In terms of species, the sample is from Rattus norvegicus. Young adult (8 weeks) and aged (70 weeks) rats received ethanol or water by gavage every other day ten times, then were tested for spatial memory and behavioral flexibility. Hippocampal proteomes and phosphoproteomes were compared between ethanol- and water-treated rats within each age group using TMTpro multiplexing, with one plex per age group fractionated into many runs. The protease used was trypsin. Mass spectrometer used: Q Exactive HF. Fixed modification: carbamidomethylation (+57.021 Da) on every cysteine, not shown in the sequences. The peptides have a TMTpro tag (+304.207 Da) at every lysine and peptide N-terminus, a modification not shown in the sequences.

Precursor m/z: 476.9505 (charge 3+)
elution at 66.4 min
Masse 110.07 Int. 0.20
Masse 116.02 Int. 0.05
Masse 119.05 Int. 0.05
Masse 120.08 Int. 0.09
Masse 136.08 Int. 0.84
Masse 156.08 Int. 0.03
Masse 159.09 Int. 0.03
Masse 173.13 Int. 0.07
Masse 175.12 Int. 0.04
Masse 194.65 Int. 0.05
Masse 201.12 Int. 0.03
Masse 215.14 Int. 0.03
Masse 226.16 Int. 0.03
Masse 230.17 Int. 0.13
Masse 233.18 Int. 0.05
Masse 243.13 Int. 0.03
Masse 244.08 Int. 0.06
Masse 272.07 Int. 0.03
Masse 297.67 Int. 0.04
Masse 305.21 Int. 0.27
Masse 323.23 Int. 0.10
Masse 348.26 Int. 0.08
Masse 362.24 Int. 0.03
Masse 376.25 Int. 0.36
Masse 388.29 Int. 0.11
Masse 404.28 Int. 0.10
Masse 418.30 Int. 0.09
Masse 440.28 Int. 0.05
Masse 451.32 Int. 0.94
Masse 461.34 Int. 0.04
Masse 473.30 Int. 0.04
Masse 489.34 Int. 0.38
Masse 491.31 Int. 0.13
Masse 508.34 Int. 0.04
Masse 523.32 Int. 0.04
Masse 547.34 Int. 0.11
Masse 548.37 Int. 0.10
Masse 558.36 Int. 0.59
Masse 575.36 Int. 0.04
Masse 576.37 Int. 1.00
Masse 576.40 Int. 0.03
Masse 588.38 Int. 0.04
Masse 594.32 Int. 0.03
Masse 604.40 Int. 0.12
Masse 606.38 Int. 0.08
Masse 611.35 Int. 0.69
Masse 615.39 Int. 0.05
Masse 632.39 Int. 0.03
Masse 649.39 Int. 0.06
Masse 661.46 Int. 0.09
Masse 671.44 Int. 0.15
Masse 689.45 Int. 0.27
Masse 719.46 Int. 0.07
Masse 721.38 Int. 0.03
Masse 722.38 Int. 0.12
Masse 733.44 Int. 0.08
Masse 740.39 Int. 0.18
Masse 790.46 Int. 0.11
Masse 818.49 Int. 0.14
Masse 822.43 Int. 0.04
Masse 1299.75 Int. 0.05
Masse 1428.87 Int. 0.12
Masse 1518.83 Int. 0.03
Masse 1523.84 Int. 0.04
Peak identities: 451.32 (y1); 226.16 (y1^2); 611.35 (y2); 740.39 (y3); 376.25 (b1); 489.34 (b2); 576.37 (b3); 689.45 (b4); 818.49 (b5); 594.32 (y2-NH3); 297.67 (y2-NH3^2); 722.38 (y3-H2O); 558.36 (b3-H2O); 671.44 (b4-H2O); 348.26 (a1); 461.34 (a2); 548.37 (a3); 661.46 (a4); 173.13 (int LS-CO); 201.12 (int LS); 215.14 (int LE-CO); 243.13 (int LE); 305.21 (tag ion)
What it could be:
1) ALSLECK | 0.99
Modifications: only the fixed ones; Calculated monoisotopic mass: 1427.8303 Da; Matched intensity: 62%; Cleavages seen: 6 of 6; Species: Rattus norvegicus; Order not fixed by the main ion series: none